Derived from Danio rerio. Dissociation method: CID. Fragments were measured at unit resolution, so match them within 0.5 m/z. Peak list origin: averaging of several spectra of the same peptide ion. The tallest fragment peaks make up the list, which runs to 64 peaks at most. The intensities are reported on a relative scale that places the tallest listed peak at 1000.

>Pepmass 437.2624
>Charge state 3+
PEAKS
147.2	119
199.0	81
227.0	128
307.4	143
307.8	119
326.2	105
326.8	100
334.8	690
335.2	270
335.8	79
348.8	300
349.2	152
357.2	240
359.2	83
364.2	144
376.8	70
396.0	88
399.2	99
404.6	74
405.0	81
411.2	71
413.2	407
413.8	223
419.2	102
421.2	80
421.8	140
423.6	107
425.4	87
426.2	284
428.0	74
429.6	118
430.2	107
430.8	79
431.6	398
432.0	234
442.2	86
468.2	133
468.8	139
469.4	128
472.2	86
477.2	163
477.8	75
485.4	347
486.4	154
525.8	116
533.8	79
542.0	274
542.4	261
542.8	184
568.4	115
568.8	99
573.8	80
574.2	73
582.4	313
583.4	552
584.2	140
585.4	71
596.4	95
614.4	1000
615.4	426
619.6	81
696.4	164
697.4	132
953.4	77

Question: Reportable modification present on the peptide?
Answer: None.

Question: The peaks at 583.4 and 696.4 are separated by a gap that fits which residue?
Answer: Taking the difference yields 113.0, in agreement with leucine or isoleucine (L/I), residue mass 113.1.

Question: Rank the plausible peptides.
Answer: LIIENIEQPIK (99%)

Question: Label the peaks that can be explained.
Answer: y1 147.2, y5++ 307.8, b6++ 348.8, y3 357.2, y6++ 364.2, b7++ 413.2, y7++ 421.2, precursor-H2O+++ 431.6, y4 485.4, y4 13C 486.4, b9++ 525.8, y9++ 542.4, b10++ 582.4, b5 583.4, y5 614.4, y5 13C 615.4, b6 696.4

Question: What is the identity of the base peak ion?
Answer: Peak at m/z 614.4, assigned y5: the last 5 residues (EQPIK), charge 1+.

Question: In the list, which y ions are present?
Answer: y1, y3, y4, y5, y6, y7 and y9.

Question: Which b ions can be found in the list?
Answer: b5, b6, b7, b9 and b10.

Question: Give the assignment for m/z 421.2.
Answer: What appears at m/z 421.2 is y7++, namely the last 7 residues (NIEQPIK), charge 2+.